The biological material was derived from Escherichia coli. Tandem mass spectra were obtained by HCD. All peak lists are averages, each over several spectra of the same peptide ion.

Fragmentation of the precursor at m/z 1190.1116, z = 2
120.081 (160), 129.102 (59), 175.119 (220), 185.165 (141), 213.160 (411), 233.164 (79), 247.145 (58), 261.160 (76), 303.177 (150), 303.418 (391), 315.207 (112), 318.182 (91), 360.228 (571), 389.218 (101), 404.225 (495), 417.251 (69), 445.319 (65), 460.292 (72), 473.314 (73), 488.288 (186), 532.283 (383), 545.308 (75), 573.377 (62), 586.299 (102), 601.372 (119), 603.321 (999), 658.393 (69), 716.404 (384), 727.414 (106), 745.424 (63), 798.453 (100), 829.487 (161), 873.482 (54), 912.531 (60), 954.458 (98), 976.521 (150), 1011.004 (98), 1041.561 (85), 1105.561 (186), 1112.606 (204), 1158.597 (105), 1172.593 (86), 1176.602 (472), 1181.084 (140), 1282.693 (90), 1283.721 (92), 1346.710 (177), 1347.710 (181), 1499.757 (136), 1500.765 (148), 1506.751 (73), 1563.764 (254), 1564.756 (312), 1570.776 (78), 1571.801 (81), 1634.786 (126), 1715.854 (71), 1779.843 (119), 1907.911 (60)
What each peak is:
y5	603.321
b3	360.228
y3	404.225
y10	1176.602
b2	213.160
y6	716.404
y4	532.283
y14 M+1	1564.756
y14	1563.764
y1	175.119
y10-64	1112.606
y9	1105.561
y12 M+1	1347.710
y12	1346.710
y7	829.487
imm. F	120.081
y8	976.521
y2	303.177
y14-64 M+1	1500.765
a2	185.165
y14-64	1499.757
y15	1634.786
b6	601.372
b8-18	727.414
y10-18	1158.597
y5-17	586.299
int FLGA	389.218
b9-18	798.453
int FLG	318.182
y9-64	1041.561
int FL-28	233.164
int FL	261.160
y13	1506.751
b4	473.314
b7	658.393
int VFLG	417.251
a4	445.319
b8	745.424
a6	573.377
y8-64	912.531
int VF	247.145
b10	873.482
Suggested sequence: IVFLGAGSAGC(+57.02)GIAEM(+15.99)IIAQTQR - 0.99
Modifications: carbamidomethylation on C11 and oxidation on M16 | Formula: C102H171N29O32S2 | Calculated mass: 2378.2086 Da | Share of listed intensity explained: 81% | Order not fixed by the main ion series: I1-V2, G5-A6, G12-I13